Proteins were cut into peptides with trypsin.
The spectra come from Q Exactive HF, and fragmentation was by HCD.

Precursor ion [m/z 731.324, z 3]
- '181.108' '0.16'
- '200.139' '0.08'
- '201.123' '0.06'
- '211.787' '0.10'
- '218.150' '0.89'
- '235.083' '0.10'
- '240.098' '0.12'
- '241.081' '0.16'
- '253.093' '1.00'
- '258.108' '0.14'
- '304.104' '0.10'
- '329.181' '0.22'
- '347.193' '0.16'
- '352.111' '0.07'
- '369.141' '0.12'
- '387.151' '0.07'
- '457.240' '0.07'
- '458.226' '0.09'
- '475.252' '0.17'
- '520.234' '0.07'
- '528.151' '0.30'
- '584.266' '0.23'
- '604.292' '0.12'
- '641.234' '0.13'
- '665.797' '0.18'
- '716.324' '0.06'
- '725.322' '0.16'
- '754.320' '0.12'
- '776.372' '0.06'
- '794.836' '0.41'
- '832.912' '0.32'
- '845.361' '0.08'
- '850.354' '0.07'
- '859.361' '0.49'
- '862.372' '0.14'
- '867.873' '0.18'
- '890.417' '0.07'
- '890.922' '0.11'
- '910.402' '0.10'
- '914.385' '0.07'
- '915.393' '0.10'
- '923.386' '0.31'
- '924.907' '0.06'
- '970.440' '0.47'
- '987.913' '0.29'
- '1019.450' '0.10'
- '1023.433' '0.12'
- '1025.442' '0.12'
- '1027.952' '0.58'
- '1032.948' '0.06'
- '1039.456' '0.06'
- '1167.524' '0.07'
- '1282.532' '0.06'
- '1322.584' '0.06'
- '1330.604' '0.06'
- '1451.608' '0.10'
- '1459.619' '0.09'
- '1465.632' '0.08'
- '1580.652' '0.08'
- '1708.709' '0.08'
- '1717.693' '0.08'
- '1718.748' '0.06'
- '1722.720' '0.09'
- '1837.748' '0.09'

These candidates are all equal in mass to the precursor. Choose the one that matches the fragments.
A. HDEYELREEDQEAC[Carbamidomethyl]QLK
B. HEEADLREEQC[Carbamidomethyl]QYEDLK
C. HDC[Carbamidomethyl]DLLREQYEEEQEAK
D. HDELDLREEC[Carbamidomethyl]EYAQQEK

Answer: C
In terms of matched b and y ions, the counts are 4 for A, 2 for B, 29 for C and 4 for D.

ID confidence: 0.99
Peaks accounted for:
200.139  y2-H2O
201.123  y2-NH3
218.150  y2
235.083  b2-H2O
240.098  int(EQ-H2O)
253.093  b2
258.108  int(EQ)
329.181  y3-H2O
347.193  y3
369.141  int(EEQ-H2O)
387.151  int(EEQ)
457.240  y4-H2O
458.226  y4-NH3
475.252  y4
520.234  b8++
528.151  b4
584.266  b9++
604.292  y5
641.234  b5
665.797  b10++
725.322  precursor-H2O+++
754.320  b6
776.372  y12++
794.836  b12++
832.912  y13++
845.361  y7-NH3
850.354  b13-H2O++
859.361  b13++
862.372  y7
890.417  y14++
890.922  y14++ isotope
914.385  b14-H2O++
923.386  b14++
970.440  y15++
987.913  b15++
1019.450  y16-NH3++
1023.433  b16++
1025.442  y8
1027.952  y16++
1039.456  b8
1167.524  b9
1282.532  y10
1330.604  b10
1459.619  b11
1717.693  b13